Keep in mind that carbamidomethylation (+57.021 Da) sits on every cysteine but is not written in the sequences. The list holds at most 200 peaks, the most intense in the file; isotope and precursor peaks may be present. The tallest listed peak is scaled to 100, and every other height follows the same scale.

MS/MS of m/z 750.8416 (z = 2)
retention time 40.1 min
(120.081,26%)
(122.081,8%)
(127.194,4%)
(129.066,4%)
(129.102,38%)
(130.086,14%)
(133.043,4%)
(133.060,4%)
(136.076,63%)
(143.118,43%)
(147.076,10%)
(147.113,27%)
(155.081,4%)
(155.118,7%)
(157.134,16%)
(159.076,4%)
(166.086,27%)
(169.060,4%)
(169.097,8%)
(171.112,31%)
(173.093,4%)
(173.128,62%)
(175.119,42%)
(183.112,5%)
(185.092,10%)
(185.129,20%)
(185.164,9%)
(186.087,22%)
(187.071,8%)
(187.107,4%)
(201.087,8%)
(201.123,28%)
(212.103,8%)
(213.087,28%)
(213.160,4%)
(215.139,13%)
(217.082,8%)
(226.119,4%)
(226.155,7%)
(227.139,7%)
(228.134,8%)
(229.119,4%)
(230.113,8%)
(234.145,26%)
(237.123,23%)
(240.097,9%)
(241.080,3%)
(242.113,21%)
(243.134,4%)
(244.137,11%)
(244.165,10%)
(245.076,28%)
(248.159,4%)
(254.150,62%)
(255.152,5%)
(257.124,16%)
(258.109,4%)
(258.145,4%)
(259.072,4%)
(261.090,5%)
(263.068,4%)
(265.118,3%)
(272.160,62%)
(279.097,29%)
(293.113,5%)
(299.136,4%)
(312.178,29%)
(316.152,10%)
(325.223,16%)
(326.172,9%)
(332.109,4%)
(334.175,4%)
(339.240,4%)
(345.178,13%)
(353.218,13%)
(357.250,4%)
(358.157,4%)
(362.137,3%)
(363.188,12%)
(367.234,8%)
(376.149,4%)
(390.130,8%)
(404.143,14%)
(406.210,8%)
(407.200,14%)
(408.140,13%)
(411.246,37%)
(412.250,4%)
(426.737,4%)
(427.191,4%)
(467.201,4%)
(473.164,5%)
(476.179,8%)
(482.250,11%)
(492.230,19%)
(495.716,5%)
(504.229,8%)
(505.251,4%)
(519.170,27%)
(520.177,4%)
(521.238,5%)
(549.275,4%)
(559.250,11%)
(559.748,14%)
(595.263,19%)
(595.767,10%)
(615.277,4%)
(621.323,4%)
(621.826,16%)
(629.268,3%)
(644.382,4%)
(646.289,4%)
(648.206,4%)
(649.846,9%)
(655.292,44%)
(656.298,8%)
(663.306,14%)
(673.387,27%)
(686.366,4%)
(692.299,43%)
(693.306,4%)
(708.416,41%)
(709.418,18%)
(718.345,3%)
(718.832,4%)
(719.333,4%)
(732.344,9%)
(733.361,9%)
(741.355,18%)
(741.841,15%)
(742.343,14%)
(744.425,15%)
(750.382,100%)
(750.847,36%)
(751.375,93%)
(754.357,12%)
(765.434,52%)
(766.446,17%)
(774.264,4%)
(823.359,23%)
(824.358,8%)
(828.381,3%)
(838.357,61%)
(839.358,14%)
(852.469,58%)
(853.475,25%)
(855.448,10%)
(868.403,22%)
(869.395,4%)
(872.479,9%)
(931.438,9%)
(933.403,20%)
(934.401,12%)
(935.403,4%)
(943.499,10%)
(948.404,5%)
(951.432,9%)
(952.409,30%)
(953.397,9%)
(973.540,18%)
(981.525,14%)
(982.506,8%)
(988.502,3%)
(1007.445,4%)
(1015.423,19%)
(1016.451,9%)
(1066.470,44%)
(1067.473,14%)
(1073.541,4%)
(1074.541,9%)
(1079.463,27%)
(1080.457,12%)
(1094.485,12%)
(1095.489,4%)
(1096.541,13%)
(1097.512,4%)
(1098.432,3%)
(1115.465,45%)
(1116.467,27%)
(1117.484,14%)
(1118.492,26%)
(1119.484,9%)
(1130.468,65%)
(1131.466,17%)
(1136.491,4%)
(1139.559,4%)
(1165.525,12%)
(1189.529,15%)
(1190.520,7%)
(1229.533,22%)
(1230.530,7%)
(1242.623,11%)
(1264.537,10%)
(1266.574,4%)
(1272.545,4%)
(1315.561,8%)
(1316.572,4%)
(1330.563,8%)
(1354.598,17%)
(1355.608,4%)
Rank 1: GLTVDM(ox)NVYEESK [strong]
Precursor error: -8.5 ppm | Explained intensity: 26% | Species: Stylophora pistillata | Stretches of unproven order: G1-L2, D5-M6
Ion assignments: 147.113 (y1), 234.145 (y2), 363.188 (y3), 492.230 (y4), 655.292 (y5), 754.357 (y6), 868.403 (y7), 1130.468 (y9), 1229.533 (y10), 171.112 (b2), 272.160 (b3), 129.102 (y1-H2O), 130.086 (y1-NH3), 345.178 (y3-H2O), 1066.470 (y9-CH4SO), 1266.574 (y11-CH4SO), 254.150 (b3-H2O), 353.218 (b4-H2O), 143.118 (a2), 244.165 (a3), 741.841 (prec-H2O 2+), 750.847 (prec 2+), 316.152 (int(TVD)), 362.137 (int(VDM(ox))), 476.179 (int(VDM(ox)N)), 136.076 (immonium Y), 255.152 (b3-H2O isotope), 656.298 (y5 isotope), 742.343 (prec-H2O 2+ isotope), 1067.473 (y9-CH4SO isotope), 1131.466 (y9 isotope), 1230.530 (y10 isotope)

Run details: Taxon: Stylophora pistillata. Experimental condition: material: whole body tissue; treatment: seawater pCO2 ~480 ppm (control); time: 62 days; medium: seawater at 28 C; method: Q Exactive HF, label-free. Digestion was done with trypsin. Tandem mass spectra were obtained by HCD.